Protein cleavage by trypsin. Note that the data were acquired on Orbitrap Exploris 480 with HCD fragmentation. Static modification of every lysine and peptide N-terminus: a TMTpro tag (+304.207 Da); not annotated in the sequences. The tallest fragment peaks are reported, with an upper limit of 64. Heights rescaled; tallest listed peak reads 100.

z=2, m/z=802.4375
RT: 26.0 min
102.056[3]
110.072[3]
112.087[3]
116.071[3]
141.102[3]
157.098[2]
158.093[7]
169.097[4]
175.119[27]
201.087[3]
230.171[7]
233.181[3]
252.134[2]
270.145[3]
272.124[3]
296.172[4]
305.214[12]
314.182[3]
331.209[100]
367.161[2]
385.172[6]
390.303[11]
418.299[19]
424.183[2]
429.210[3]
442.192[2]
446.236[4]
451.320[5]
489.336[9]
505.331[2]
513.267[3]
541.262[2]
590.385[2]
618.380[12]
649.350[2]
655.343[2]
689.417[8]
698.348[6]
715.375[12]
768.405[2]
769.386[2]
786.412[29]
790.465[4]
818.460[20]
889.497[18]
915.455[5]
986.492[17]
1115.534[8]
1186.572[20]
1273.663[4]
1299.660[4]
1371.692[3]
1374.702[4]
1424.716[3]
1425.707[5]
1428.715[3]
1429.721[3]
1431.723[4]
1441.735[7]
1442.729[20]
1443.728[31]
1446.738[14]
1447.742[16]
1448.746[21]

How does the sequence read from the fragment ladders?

The precursor has m/z 802.4375 and charge 2+, which gives a neutral mass of 1602.860 Da.

The y ions, taken from the C-terminus, build up from water plus a proton (19.018):
y1 175.119: +156.101 = R
y ion 331.209: +156.090 = perhaps R, or G + V (order unknown)
y ion 446.236: +115.027 = D
y ion 715.375: +269.139 = an unresolved gap
y ion 786.412: +71.037 = A
y ion 915.455: +129.043 = E
y ion 986.492: +71.037 = A
y ion 1115.534: +129.042 = E
y ion 1186.572: +71.038 = A
From the last y ion to the whole peptide (MH+): 417.30 = L/I with the terminal +304.21

In the b series, reading runs from the N-terminus and begins at a proton (1.007):
b1 418.299: +417.292 = L/I with the terminal +304.21
b2 489.336: +71.037 = A
b3 618.380: +129.044 = E
b4 689.417: +71.037 = A
b5 818.460: +129.043 = E
b6 889.497: +71.037 = A
b ion 1273.663: +384.166 = an unresolved gap
Delta mass, final b ion to full peptide (MH+ minus water): 312.19 = tentatively R + R

Sequence with mass gaps: LAEAEA<gap 269.139>D<gap 156.090>R. Leu and Ile weigh the same, so both are written L.

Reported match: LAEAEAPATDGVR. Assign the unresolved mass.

- PAT: calculated 269.138, observed 269.139
- GV: calculated 156.090, observed 156.090
The peptide's calculated mass is 1602.854 Da.

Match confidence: 0.99
Ions assigned:
mz,ion
102.06,immonium E
112.09,immonium R-NH3
141.10,int AP-CO
157.10,int GV
158.09,y1-NH3+
169.10,int AP
175.12,y1+
201.09,int AE
252.13,int PAT-H2O
270.15,int PAT
272.12,int AEA
305.21,cleaved tag
314.18,y3-NH3+
331.21,y3+
385.17,int PATD
390.30,a1+
418.30,b1+
429.21,y4-NH3+
442.19,int PATDG
446.24,y4+
489.34,b2+
541.26,int PATDGV
590.39,a3+
618.38,b3+
689.42,b4+
698.35,y7-NH3+
715.38,y7+
768.41,y8-H2O+
769.39,y8-NH3+
786.41,y8+
790.47,a5+
818.46,b5+
889.50,b6+
915.46,y9+
986.49,y10+
1115.53,y11+
1186.57,y12+
1273.66,b10+